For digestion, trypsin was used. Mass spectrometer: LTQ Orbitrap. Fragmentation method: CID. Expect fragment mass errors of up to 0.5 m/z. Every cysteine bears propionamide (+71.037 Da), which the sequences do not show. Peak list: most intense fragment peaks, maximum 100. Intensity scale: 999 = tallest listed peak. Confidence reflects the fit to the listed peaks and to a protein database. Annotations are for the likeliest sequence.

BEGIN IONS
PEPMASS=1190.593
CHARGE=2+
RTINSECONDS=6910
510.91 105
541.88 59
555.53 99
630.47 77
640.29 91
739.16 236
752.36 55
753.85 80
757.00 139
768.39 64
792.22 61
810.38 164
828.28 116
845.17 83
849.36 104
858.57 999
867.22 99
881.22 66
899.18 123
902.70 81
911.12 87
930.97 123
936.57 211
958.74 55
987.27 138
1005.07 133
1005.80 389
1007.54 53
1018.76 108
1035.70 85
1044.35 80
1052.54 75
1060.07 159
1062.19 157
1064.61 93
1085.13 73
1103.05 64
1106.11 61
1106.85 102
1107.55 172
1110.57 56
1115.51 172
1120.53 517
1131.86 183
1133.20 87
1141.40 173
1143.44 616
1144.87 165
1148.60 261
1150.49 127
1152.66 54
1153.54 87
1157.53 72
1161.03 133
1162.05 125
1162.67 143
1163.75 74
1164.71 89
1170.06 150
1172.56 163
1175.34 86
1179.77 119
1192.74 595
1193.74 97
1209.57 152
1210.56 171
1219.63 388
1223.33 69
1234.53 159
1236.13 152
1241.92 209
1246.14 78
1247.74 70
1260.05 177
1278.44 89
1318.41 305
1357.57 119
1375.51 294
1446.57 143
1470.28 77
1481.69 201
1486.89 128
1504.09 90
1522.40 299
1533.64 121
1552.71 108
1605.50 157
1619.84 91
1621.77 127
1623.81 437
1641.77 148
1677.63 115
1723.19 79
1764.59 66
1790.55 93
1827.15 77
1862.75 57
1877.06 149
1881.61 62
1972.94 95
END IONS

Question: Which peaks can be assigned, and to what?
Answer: 640.29 b(7)-H2O; 810.38 b(9)-H2O; 828.28 b(9); 858.57 y(7); 1005.80 y(8); 1110.57 y(20)-H2O^2+; 1120.53 y(9); 1143.44 b(12)-H2O; 1219.63 y(10); 1318.41 y(11); 1357.57 b(14)-H2O; 1375.51 b(14); 1481.69 y(12); 1552.71 y(13); 1619.84 b(16); 1623.81 y(14)

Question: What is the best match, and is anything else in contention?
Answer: AALEDGTVAAYVVDFPNEETLR, 99%

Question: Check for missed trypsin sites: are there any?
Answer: No.

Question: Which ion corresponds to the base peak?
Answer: The ion y(7) gives the peak at m/z 858.57; it corresponds to the last 7 residues (PNEETLR), charge 1+.

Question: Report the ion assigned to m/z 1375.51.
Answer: m/z 1375.51: b(14), the first 14 residues (AALEDGTVAAYVVD), charge 1+.